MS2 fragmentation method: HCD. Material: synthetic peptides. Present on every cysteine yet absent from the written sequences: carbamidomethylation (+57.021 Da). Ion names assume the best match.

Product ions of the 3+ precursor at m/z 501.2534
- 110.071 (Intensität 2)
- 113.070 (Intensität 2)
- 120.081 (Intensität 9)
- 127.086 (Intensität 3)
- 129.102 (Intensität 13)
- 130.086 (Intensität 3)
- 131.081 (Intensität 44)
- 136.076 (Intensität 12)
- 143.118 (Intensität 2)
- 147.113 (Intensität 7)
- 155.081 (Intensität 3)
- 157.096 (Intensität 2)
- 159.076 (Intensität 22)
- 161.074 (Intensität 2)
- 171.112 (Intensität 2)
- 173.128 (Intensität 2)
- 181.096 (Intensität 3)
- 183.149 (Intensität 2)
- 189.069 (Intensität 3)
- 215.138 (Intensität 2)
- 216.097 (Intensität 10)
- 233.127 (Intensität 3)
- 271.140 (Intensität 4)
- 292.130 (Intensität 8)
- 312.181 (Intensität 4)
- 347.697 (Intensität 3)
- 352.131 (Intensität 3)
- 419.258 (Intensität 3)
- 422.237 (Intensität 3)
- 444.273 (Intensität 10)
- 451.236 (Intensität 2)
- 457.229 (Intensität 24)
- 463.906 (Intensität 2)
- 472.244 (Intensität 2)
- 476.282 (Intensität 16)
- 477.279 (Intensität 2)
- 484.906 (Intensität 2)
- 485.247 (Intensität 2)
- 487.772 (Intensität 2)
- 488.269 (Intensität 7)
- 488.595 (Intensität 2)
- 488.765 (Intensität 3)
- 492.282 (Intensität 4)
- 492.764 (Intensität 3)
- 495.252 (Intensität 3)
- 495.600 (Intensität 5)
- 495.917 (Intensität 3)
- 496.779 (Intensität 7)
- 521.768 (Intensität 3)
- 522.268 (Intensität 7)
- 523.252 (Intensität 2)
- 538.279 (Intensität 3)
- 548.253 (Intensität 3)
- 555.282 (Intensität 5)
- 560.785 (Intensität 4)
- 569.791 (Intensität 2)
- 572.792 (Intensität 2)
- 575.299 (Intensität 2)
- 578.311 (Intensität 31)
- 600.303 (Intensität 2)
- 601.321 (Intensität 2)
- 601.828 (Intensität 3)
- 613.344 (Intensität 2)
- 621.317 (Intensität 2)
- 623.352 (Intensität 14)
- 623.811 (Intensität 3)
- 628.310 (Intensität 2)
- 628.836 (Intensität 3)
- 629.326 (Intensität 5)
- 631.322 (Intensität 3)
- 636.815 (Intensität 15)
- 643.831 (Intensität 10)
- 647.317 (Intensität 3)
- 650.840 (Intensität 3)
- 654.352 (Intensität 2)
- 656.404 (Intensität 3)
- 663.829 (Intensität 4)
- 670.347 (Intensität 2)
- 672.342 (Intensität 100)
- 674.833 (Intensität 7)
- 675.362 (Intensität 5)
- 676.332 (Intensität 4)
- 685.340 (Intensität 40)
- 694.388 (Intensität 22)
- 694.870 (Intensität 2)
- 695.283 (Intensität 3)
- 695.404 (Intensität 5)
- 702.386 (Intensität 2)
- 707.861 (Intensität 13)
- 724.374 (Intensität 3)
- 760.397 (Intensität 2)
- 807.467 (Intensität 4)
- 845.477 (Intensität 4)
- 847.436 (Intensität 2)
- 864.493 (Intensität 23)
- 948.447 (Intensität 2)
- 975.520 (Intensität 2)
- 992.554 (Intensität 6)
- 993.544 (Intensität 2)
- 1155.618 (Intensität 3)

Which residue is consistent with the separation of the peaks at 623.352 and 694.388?
gap=71.036; residue=alanine (A); residue mass=71.037

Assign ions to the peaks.
mz,ion
120.081,immonium F
129.102,y1-H2O
130.086,y1-NH3
131.081,a2
136.076,immonium Y
143.118,GL-CO internal
147.113,y1
159.076,b2
161.074,GM-CO internal
171.112,GL internal
189.069,GM internal
216.097,b3
292.130,YQ internal
312.181,y6++
347.697,y7++
352.131,GMY internal
419.258,y4
472.244,y14+++
476.282,y5
487.772,y10-H2O++
488.269,y10-NH3++
495.252,prec-H2O+++
496.779,y10++
578.311,y11++
623.352,y6
643.831,y12++
663.829,y13-NH3++
672.342,y13++
694.388,y7
695.283,b7
707.861,y14++
807.467,y8
864.493,y9
975.520,y10-NH3
992.554,y10
1155.618,y11

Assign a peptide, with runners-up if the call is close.
SAGMYQGLAFGGSKK
Estimated probability: 0.99